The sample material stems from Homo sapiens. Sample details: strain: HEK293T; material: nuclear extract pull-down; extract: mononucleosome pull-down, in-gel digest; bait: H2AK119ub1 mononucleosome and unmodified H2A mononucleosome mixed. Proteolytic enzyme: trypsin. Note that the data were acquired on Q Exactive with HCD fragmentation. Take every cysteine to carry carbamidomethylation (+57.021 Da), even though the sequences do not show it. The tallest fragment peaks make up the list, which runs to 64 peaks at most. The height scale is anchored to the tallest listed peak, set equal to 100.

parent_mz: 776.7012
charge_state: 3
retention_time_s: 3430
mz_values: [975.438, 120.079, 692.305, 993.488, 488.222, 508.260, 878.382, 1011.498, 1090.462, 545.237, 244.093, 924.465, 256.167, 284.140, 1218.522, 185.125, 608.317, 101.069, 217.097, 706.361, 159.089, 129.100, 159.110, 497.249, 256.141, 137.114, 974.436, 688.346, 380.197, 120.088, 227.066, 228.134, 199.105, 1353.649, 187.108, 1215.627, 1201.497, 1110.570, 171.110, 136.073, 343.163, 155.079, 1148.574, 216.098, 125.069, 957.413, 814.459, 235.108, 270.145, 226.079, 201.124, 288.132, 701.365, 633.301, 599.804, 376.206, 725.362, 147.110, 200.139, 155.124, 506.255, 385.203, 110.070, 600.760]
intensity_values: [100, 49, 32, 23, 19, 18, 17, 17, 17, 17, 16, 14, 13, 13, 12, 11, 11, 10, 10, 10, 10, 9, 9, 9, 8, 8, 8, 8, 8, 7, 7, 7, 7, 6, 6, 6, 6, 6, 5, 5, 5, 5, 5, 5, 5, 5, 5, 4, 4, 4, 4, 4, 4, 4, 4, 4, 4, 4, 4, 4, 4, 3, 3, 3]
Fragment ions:
y1 +R[+10.0083]	185.125
y2 +A	256.167
y3 +E	385.203
y4 +C	545.237
y5 +F	692.305
y6 +W	878.382
y7 +P	975.438
y7(2+)	488.222
y8 +D	1090.462
y9 +Q	1218.522
b5	508.260
b7 +PT	706.361
b9 +AF	924.465
b10 +S	1011.498
b10(2+)	506.255
b11 +V	1110.570
b13 +QD	1353.649
y9-NH3	1201.497
y9-H2O(2+)	600.760
b4-NH3	376.206
b7-H2O	688.346
b8-H2O(2+)	380.197
b10-H2O	993.488
b10-H2O(2+)	497.249
int SV	187.108
int VQ-CO	200.139
int QD-CO	216.098
int FS-H2O	217.097
int VQ	228.134
int FS	235.108
int QD	244.093
int PTA	270.145
int PW	284.140
int VQD	343.163
imm(Q)	101.069
imm(F)	120.079
imm(W)	159.089
Match: K[+8.0142]GAQDPTAFSVQDPWFCEAR[+10.0083]
Match probability: 0.99
Chemical formula: C90[13C]12H148N22[15N]6O32S | Theoretical neutral mass: 2327.0760 Da | Cleavages seen: 13 of 19 | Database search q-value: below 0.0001 | Protein match: Lysine-rich nucleolar protein 1 (KNOP1, Q1ED39) | Protein positions: 156-175 | Stretches of unproven order: K1-D5, P6-T7, A8-F9